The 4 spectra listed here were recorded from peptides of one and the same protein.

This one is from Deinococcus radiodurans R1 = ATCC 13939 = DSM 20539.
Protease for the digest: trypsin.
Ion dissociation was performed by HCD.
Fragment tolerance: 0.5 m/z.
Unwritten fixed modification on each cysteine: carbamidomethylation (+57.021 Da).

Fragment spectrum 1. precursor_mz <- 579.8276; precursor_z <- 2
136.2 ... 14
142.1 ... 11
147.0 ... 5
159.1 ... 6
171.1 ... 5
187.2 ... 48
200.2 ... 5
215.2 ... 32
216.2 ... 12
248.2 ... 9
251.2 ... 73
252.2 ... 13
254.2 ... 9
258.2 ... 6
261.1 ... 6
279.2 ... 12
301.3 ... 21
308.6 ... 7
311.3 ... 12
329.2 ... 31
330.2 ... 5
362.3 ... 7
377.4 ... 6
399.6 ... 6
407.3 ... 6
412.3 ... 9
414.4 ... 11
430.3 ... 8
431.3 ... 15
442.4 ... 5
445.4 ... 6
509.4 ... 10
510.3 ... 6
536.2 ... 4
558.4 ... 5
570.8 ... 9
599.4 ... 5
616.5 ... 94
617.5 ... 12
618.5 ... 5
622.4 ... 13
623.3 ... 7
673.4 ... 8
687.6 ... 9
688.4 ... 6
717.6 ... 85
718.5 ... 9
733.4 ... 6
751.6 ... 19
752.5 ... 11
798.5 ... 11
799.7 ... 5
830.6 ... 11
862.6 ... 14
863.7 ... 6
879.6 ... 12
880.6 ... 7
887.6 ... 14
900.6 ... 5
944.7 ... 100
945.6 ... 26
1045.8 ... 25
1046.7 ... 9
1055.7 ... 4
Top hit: ITGGITPAATTR
Estimated confidence: firm
Labelled peaks: 187.2 (a2); 215.2 (b2); 301.3 (a4); 311.3 (b4-H2O); 329.2 (b4); 377.4 (y3); 414.4 (a5); 430.3 (y4-H2O); 431.3 (y4-NH3); 442.4 (b5); 570.8 (prec-H2O^2); 599.4 (y6-NH3); 616.5 (y6); 617.5 (y6 13C); 622.4 (b7-H2O); 623.3 (b7-H2O 13C); 717.6 (y7); 718.5 (y7 13C); 830.6 (y8); 887.6 (y9); 944.7 (y10); 945.6 (y10 13C); 1045.8 (y11); 1046.7 (y11 13C)

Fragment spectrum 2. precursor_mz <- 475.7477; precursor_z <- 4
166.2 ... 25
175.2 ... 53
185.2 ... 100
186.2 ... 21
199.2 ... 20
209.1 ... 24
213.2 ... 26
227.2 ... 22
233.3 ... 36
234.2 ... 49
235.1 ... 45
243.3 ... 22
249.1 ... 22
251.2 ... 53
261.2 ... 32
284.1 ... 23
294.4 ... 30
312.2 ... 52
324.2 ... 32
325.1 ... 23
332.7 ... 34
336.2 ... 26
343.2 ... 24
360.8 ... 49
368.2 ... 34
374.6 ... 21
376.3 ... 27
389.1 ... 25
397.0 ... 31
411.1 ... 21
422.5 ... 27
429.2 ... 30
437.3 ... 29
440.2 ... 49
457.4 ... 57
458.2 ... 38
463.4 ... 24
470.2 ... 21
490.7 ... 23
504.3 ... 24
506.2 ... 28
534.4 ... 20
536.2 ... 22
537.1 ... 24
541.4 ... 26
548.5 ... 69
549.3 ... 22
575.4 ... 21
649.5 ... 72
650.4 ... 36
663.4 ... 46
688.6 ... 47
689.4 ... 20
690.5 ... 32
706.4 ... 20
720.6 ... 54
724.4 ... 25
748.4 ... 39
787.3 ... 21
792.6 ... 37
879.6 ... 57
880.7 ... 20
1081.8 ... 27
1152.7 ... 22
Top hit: LVIHADVATTSEDHVHR
Estimated confidence: firm
Labelled peaks: 175.2 (y1); 185.2 (a2); 213.2 (b2); 312.2 (y2); 397.0 (y6^2); 463.4 (b4); 490.7 (y8^2); 534.4 (b5); 541.4 (y9^2); 548.5 (y4); 649.5 (b6); 650.4 (b6 13C); 663.4 (y5); 748.4 (b7); 792.6 (y6); 879.6 (y7); 880.7 (y7 13C); 1152.7 (y10)

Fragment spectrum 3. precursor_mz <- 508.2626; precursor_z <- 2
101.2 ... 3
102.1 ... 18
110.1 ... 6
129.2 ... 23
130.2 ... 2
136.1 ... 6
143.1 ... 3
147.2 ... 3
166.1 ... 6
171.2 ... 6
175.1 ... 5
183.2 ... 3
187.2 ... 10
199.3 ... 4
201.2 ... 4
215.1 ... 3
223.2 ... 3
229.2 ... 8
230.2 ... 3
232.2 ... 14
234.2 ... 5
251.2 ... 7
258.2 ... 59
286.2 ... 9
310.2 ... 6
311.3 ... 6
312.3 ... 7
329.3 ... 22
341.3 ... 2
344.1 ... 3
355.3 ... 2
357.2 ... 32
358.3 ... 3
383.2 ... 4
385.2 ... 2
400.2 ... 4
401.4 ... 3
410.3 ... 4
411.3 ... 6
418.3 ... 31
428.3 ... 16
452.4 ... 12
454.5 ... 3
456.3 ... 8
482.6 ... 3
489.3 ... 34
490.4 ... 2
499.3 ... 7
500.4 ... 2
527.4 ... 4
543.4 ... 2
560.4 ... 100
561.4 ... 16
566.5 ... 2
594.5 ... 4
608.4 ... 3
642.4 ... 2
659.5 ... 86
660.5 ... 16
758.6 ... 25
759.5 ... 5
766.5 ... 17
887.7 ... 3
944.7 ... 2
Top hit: AGEVVAAGEGR
Estimated confidence: firm
Labelled peaks: 101.2 (a2); 129.2 (b2); 175.1 (y1); 215.1 (y2-NH3); 232.2 (y2); 258.2 (b3); 329.3 (a4); 357.2 (b4); 358.3 (b4 13C); 400.2 (y4-H2O); 418.3 (y4); 428.3 (a5); 456.3 (b5); 489.3 (y5); 490.4 (y5 13C); 527.4 (b6); 560.4 (y6); 561.4 (y6 13C); 642.4 (y7-NH3); 659.5 (y7); 660.5 (y7 13C); 758.6 (y8); 759.5 (y8 13C); 766.5 (b9-H2O)

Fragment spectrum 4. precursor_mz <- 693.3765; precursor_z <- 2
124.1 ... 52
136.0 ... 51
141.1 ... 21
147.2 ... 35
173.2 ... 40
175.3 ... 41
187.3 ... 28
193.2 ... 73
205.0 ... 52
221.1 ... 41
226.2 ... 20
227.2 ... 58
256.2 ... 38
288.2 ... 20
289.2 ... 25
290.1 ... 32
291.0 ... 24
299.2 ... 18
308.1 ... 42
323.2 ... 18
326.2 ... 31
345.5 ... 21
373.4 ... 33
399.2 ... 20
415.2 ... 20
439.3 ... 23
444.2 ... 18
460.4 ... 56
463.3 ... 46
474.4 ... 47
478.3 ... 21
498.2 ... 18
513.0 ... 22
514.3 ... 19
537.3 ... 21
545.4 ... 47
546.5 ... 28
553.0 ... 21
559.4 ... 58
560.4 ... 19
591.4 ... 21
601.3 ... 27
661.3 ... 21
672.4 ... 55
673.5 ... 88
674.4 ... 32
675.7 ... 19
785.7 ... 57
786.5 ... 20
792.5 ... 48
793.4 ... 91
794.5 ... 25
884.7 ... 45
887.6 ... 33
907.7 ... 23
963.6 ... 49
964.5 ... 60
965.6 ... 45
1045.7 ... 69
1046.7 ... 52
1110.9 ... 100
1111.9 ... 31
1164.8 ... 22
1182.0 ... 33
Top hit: GM(+15.99)APEVLIVSPTR
Estimated confidence: firm
Labelled peaks: 175.3 (y1); 373.4 (y3); 460.4 (y4); 474.4 (a5); 559.4 (y5); 560.4 (y5 13C); 591.4 (y11^2); 601.3 (b6); 672.4 (y6); 785.7 (y7); 786.5 (y7 13C); 884.7 (y8); 1110.9 (y10); 1111.9 (y10 13C); 1164.8 (y11-NH3); 1182.0 (y11)

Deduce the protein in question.
RNA helicase (DR_0335, Q9RXH8).

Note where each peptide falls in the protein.
GMAPEVLIVSPTR (98-110), ITGGITPAATTR (130-141), AGEVVAAGEGR (248-258), LVIHADVATTSEDHVHR (360-376).

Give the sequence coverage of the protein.
A total of 53 of 478 residues (11%).